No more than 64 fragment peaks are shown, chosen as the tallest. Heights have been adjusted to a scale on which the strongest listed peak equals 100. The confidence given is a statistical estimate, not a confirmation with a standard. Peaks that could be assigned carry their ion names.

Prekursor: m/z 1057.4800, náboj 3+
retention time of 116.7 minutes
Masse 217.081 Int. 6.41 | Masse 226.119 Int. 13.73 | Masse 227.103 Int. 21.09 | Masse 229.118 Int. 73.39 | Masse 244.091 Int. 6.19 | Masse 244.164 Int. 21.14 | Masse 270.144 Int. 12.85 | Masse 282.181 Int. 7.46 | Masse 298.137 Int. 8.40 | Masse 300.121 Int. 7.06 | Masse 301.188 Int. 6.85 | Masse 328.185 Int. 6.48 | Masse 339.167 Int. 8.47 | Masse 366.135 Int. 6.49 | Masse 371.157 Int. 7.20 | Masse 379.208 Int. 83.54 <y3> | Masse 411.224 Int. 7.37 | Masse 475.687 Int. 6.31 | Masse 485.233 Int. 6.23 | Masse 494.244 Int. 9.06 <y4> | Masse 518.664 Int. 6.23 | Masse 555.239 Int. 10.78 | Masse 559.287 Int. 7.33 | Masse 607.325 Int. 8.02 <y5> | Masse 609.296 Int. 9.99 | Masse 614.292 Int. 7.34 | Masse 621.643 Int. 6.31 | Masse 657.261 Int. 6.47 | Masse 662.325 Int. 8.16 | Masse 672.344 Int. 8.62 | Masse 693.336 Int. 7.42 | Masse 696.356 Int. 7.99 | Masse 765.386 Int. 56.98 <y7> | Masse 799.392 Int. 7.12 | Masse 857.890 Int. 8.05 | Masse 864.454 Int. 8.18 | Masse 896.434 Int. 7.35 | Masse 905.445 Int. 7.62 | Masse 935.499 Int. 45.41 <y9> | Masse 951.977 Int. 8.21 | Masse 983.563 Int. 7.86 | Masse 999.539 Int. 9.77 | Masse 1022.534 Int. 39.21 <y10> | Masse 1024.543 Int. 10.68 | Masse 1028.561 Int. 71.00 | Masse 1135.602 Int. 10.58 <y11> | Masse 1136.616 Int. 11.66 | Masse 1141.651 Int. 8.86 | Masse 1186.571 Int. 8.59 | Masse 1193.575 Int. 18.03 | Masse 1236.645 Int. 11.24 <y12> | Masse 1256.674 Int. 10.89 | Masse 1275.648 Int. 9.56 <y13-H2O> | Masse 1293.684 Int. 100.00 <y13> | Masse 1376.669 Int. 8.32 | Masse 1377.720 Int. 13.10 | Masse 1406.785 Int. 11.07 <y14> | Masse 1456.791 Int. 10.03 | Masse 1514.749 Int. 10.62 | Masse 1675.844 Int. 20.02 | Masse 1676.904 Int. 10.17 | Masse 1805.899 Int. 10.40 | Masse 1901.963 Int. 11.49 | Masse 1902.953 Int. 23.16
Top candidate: (+42.01)-EVVTSEDGSDC(+57.02)PEAMDLGTLSGIGTLDGFR (prob. 0.90)
Molecular formula: C131H208N34O53S2; Calculated monoisotopic mass: 3169.4067 Da; Organism: Homo sapiens; Neutral mass: 3169.418 Da; Order taken from the database: E1-D16, G22-I23, G24-T25, G28-R30

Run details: The sample was taken from Homo sapiens. Experimental condition: material: lymph node metastasis tissue; clinical group: metastatic melanoma; extract: unfractionated tryptic digest of tissue lysate; method: nano-LC C18, Q Exactive top10 DDA. Peptides were produced with trypsin as the protease. Fragmentation = HCD.